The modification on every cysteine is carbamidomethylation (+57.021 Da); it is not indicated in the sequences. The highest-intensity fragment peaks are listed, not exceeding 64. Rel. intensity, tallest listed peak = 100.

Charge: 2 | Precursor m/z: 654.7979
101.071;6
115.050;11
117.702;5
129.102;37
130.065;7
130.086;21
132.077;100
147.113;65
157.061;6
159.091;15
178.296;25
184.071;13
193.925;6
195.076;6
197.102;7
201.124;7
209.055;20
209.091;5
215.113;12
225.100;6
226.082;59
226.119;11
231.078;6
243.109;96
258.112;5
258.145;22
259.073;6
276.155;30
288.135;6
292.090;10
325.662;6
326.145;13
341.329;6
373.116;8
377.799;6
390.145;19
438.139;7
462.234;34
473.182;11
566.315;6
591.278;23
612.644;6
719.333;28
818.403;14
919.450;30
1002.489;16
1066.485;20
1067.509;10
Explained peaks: y1 +K = 147.113; y2 +E = 276.155; y3 +W = 462.234; y4 +E = 591.278; y5 +Q = 719.333; y6 +V = 818.403; y7 +T = 919.450; y8 +M(ox) = 1066.485; b2 +NQ = 243.109; b3 +M(ox) = 390.145; y1-H2O = 129.102; y1-NH3 = 130.086; y2-H2O = 258.145; y8-CH4SO = 1002.489; b2-H2O = 225.100; b2-NH3 = 226.082; b3-CH4SO = 326.145; b3-NH3 = 373.116; b4-H2O = 473.182; a2 = 215.113; int TV = 201.124; imm(Q) = 101.071; imm(W) = 159.091
Assignment: NQM(ox)TVQEWEK, probability 99%
Modified residues: oxidation on M3
Elemental formula: C55H85N15O20S
Precursor mass error: -0.3 ppm
Intensity explained: 66%
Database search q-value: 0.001
Precursor neutral mass: 1307.581 Da

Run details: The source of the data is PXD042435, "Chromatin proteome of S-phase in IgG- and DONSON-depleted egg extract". Biological source: Xenopus laevis. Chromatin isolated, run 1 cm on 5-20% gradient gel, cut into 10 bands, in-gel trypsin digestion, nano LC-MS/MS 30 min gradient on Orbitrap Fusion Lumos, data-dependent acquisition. Sample conditions: material: egg extract replicating chromatin; fraction: band 06. Protein digestion was performed with trypsin. Instrument | Orbitrap Fusion Lumos.